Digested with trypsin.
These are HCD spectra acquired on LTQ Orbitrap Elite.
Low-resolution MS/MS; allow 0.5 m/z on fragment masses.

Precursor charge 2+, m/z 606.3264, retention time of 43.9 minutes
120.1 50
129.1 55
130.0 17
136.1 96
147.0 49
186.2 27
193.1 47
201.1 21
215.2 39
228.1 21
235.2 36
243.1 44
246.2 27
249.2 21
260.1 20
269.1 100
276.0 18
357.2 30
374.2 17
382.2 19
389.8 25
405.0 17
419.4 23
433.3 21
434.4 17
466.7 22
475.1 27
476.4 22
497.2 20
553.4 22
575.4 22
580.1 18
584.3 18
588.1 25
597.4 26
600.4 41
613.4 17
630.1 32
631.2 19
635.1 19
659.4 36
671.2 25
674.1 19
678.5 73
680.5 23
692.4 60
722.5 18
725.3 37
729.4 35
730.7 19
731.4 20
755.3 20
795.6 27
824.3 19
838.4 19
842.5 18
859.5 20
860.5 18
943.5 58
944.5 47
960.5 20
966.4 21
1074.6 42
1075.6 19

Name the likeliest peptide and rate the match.
1. HMIDDLLQVK (99%)

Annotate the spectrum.
- 129.1: y1-H2O
- 147.0: y1
- 228.1: y2-H2O
- 246.2: y2
- 269.1: b2
- 357.2: y3-NH3
- 374.2: y3
- 382.2: b3
- 497.2: b4
- 597.4: precursor-H2O++
- 600.4: y5
- 725.3: b6
- 838.4: b7
- 943.5: y8
- 966.4: b8
- 1074.6: y9
- 1075.6: y9 M+1

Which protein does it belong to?
Chorismate synthase (aroC, B8I5M1, Ruminiclostridium cellulolyticum), residues 210 to 219.

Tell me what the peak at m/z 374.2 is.
Peak at m/z 374.2, assigned y3: the last 3 residues (QVK), charge 1+.

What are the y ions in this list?
y1, y2, y3, y5, y8 and y9.